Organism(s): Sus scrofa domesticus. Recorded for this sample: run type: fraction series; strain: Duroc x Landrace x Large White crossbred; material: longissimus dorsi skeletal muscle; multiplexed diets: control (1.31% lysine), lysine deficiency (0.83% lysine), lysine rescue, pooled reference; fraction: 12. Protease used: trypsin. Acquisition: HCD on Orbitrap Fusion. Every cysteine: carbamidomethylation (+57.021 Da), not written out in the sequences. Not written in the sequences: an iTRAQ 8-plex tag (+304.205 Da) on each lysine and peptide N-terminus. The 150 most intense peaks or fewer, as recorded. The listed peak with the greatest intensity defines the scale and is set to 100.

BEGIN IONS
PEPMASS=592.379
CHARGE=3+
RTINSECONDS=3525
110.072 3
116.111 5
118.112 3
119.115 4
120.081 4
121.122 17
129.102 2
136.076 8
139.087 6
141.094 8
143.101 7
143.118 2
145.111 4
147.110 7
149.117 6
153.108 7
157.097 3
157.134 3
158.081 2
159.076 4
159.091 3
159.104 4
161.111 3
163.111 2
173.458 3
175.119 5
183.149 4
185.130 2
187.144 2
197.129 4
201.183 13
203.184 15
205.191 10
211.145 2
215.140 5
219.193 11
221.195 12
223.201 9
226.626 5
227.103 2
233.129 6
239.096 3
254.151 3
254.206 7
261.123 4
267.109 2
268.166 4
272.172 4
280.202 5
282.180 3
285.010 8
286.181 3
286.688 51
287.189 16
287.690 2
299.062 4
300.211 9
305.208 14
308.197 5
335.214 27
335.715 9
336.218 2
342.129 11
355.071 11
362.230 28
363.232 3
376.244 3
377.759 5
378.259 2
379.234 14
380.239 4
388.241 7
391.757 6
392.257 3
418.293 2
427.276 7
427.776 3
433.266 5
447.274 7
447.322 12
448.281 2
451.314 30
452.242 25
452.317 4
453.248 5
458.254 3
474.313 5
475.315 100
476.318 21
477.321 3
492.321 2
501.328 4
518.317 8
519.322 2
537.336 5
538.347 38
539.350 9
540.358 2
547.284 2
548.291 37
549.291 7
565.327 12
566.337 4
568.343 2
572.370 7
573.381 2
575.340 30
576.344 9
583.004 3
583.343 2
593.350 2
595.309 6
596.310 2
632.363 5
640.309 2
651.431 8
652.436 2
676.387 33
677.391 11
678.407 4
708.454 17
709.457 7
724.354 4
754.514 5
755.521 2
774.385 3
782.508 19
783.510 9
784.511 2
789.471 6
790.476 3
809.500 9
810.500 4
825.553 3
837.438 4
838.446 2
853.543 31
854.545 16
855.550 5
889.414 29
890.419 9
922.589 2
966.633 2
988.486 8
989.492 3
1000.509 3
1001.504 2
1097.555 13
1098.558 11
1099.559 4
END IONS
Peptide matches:
* GLPPIALTGLSK	confident
PTMs: only the fixed ones
Peak labels: [(475.315, "b2"), (538.347, "y2"), (853.543, "b6"), (451.314, "y1"), (362.230, "b1"), (476.318, "b2 isotope"), (782.508, "b5"), (708.454, "y4"), (121.122, "reporter ion"), (854.545, "b6 isotope"), (379.234, "internal PPIA"), (447.322, "a2"), (809.500, "y5"), (783.510, "b5 isotope"), (539.350, "y2 isotope"), (651.431, "y3"), (572.370, "b3"), (709.457, "y4 isotope"), (116.111, "reporter ion"), (308.197, "internal LPP"), (754.514, "a5"), (855.550, "b6 2nd isotope"), (119.115, "reporter ion"), (810.500, "y5 isotope"), (380.239, "internal PPIA isotope"), (452.317, "y1 isotope"), (118.112, "reporter ion"), (363.232, "b1 isotope"), (477.321, "b2 2nd isotope"), (282.180, "internal PIA"), (784.511, "b5 2nd isotope"), (755.521, "a5 isotope"), (540.358, "y2 2nd isotope"), (652.436, "y3 isotope"), (966.633, "b7"), (922.589, "y6")]